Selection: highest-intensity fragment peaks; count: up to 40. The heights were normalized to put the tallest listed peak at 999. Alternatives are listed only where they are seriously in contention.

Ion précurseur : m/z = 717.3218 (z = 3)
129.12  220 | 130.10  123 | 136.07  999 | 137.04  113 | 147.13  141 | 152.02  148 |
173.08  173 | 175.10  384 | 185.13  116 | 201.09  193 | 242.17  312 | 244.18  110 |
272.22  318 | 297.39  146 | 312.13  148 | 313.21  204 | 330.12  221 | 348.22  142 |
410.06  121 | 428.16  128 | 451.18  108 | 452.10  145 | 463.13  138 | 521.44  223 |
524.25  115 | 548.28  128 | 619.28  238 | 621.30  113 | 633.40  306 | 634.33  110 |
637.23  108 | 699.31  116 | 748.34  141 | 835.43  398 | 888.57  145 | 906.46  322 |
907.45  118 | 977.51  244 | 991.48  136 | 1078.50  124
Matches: {"IQAAAS[Phospho]PPANATAASDTNAGDR": "confident, 98%"}
Monoisotopic mass: 2148.9437 Da
Backbone bonds with an ion: 9 of 21
Source protein: Glycogen synthase kinase-3 beta (Gsk3b, Q9WV60)
Position in protein: 384-405
Species: Mus musculus
Labelled peaks: 175.10 -> y1, 242.17 -> b2, 272.22 -> y2-18, 313.21 -> b3, 330.12 -> y3-17, 524.25 -> b6-98, 621.30 -> b7-98, 633.40 -> y6, 634.33 -> y6+i, 748.34 -> y7, 835.43 -> y8, 906.46 -> y9, 907.45 -> y9+i, 977.51 -> y10, 1078.50 -> y11

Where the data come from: The sample was prepared from Mus musculus. MS used: Orbitrap Fusion Lumos. Fragment m/z values are accurate only to about 0.5.